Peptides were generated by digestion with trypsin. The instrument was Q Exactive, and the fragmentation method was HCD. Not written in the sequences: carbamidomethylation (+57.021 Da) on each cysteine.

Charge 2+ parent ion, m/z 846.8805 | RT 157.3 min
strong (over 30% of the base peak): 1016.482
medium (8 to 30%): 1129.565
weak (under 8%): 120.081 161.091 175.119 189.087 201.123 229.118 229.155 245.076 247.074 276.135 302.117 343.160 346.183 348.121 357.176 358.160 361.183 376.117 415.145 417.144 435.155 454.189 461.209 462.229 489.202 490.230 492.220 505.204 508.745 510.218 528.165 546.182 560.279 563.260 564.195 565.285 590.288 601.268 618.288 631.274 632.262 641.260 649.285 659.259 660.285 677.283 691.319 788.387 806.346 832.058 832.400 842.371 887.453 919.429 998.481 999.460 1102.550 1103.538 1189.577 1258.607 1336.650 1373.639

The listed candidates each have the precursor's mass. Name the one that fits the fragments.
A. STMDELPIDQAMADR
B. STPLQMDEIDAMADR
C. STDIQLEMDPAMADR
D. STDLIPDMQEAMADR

Candidate A.

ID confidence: 0.99
Peak labels:
- 1016.482: y9
- 1129.565: y10
- 691.319: y6
- 564.195: b5
- 376.117: int MDE
- 546.182: b5-H2O
- 806.346: y7
- 508.745: y9^2
- 1373.639: y12
- 435.155: b4
- 175.119: y1
- 358.160: int DEL
- 245.076: int DE
- 189.087: b2
- 677.283: b6
- 489.202: int MDEL
- 1258.607: y11
- 302.117: b3-H2O
- 919.429: y8
- 361.183: y3
- 247.074: int MD
- 649.285: a6
- 348.121: int TMD
- 417.144: b4-H2O
- 563.260: y5
- 565.285: y10^2
- 492.220: y4
- 161.091: a2
- 999.460: y9-NH3
- 998.481: y9-H2O
Likely interfering peptide: DLQFSSQVEVVDGNR, charge 2, m/z 846.91; its peaks: b2 229.118, y3 346.183, b3 357.176, y4 461.209, y5 560.279, y7 788.387, y8 887.453, y10 1102.550, y11 1189.577, y12 1336.650